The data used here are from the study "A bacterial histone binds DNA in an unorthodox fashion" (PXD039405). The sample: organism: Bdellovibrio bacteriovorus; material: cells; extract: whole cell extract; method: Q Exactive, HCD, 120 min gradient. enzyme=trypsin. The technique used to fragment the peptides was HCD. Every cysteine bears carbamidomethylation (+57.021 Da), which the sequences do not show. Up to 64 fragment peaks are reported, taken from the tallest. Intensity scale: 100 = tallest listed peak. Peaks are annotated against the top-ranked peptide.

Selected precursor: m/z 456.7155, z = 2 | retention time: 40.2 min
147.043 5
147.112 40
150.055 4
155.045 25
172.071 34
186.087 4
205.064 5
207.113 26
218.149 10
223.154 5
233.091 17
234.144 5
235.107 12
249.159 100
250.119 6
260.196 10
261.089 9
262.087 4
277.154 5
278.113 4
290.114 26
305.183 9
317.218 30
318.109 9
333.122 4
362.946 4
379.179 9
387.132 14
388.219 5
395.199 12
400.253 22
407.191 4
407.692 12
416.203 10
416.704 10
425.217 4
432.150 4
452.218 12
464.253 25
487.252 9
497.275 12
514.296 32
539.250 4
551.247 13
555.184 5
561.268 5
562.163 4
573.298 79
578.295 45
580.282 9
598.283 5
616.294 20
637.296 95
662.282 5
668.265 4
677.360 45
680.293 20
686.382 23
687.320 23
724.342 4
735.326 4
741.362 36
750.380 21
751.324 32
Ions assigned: y1 +K 147.11, y2 +L 260.20, y3 +G 317.22, y4 +M(ox) 464.25, y5 +N 578.30, y6 +Y 741.36, b2 +GN 172.07, y4-CH4SO 400.25, y5-CH4SO 514.30, y5-NH3 561.27, y6-CH4SO 677.36, b2-NH3 155.05, b3-NH3 318.11, b4-NH3 432.15
Plausible peptides:
#1 GNYNM(ox)GLK | 0.99
Modified residues: oxidation on M5
Formula: C38H61N11O13S
Matched intensity: 33%
Backbone bonds with an ion: 6 of 7
Precursor neutral mass: 911.416 Da
Order not fixed by the main ion series: G1-N2